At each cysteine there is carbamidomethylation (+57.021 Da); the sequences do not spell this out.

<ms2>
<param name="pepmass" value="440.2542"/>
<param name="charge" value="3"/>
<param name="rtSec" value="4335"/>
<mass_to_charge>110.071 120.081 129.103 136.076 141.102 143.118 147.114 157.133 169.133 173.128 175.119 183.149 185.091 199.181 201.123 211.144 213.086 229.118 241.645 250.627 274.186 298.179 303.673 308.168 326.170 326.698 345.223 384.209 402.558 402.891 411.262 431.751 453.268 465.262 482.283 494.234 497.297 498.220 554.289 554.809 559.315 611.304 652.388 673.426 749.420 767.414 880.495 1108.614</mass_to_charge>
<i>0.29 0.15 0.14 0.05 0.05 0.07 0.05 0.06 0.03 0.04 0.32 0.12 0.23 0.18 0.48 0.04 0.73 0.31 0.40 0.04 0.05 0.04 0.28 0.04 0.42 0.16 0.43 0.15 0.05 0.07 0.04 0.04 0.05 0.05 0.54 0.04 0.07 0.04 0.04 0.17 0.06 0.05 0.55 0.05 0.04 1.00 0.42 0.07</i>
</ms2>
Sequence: LPDLIN(+0.98)GIHAVR
Est. probability: 99%
Next best: none
PTMs: deamidation on N6
Molecular formula: C59H99N17O17
Bond coverage: 10 of 11
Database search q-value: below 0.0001
From protein: Phospho-2-dehydro-3-deoxyheptonate aldolase (IGS65_009270, A0AAX1K274)
Residues: 110-121
Species: Streptococcus mutans
Neutral mass: 1317.741 Da
Assigned peaks:
y7 767.41
int PD 213.09
y6 652.39
y4 482.28
int DL-CO 201.12
y3 345.22
y8 880.50
b3 326.17
y4++ 241.65
y1 175.12
int DL 229.12
imm H 110.07
int PD-CO 185.09
y10++ 554.81
y6++ 326.70
y7++ 384.21
a2 183.15
y10 1108.61
y11+++ 13C 402.89
y9++ 497.30
y11+++ 402.56
y2 274.19
int PDLIN(+0.98)G 611.30
a3 298.18
b2 211.14

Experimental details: Sample from Streptococcus mutans serotype C. Sample details: material: cytoplasmic membrane; medium: Terleckyj defined medium; genotype: wild type. Proteolytic enzyme: trypsin. Spectra from Q Exactive HF.